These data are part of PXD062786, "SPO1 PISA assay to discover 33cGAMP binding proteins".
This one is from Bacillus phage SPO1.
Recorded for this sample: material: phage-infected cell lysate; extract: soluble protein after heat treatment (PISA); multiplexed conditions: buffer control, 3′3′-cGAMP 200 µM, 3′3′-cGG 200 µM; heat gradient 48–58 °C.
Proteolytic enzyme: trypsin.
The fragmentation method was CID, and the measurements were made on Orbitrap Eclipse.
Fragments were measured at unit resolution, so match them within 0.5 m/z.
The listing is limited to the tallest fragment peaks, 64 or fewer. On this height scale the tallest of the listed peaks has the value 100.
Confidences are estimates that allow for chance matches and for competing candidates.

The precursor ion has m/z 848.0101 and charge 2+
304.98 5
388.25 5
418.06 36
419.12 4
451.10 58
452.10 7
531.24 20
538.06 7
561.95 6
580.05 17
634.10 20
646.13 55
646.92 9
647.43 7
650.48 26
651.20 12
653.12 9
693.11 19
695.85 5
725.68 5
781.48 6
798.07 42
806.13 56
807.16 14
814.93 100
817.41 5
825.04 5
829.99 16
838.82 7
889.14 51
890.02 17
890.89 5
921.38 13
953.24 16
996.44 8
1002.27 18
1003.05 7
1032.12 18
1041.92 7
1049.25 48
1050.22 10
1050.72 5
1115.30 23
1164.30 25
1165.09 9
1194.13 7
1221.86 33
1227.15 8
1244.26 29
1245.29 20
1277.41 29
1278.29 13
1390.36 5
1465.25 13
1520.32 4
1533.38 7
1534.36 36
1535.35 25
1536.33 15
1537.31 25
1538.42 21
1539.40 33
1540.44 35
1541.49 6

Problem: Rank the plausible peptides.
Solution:
1. [TMTpro]-LIDQDLLEK[TMTpro] (near certain)

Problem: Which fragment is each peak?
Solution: 451.10 y1, 806.13 y4, 646.13 b3, 889.14 b5, 1049.25 y6, 418.06 b1, 1277.41 y8, 1244.26 b8, 1164.30 y7, 1115.30 b7, 531.24 b2, 1245.29 b8 isotope, 693.11 y3, 1002.27 b6, 580.05 y2, 890.02 b5 isotope, 807.16 y4 isotope, 921.38 y5, 1278.29 y8 isotope, 1050.22 y6 isotope, 452.10 y1 isotope, 838.82 parent-H2O²⁺, 561.95 y2-H2O, 419.12 b1 isotope

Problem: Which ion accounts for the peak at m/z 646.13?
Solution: mz=646.13; ion=b3; description=the first 3 residues (LID), charge 1+

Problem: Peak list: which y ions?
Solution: y1, y2, y3, y4, y5, y6, y7 and y8.